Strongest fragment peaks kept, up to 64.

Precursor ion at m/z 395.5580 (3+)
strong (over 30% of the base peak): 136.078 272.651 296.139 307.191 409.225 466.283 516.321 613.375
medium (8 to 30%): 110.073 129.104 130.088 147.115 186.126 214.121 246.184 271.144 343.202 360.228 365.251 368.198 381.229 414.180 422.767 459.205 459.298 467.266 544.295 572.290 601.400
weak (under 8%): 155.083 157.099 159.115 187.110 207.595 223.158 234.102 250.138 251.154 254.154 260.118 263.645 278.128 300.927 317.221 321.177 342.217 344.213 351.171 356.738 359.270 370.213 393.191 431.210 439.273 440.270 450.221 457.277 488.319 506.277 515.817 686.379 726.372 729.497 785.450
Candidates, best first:
1. GTHIYPGVNVK	firm
Mass error: +14.5 ppm | Matched intensity: 63% | Bond coverage: 8 of 10 | Neutral mass: 1183.652 Da
Fragment annotation: 110.07 -> imm. H, 129.10 -> y1-H2O, 130.09 -> y1-NH3, 136.08 -> imm. Y, 147.12 -> y1, 155.08 -> internal PG, 157.10 -> internal GV, 186.13 -> internal VN-CO, 214.12 -> internal VN, 223.16 -> internal HI-CO, 246.18 -> y2, 251.15 -> internal HI, 254.15 -> internal PGV, 271.14 -> internal GVN, 278.13 -> b3-H2O, 296.14 -> b3, 307.19 -> y6++, 342.22 -> y3-H2O, 343.20 -> y3-NH3, 360.23 -> y3, 368.20 -> internal PGVN, 370.21 -> internal GVNV, 381.23 -> a4, 409.23 -> b4, 459.30 -> y4, 467.27 -> internal PGVNV, 516.32 -> y5, 544.30 -> a5, 572.29 -> b5, 613.38 -> y6, 726.37 -> b7

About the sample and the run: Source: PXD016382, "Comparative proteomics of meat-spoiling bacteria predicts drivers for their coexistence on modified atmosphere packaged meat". Enzyme used for proteolysis: trypsin. Fragmentation was carried out by HCD, with Q Exactive HF-X as the instrument.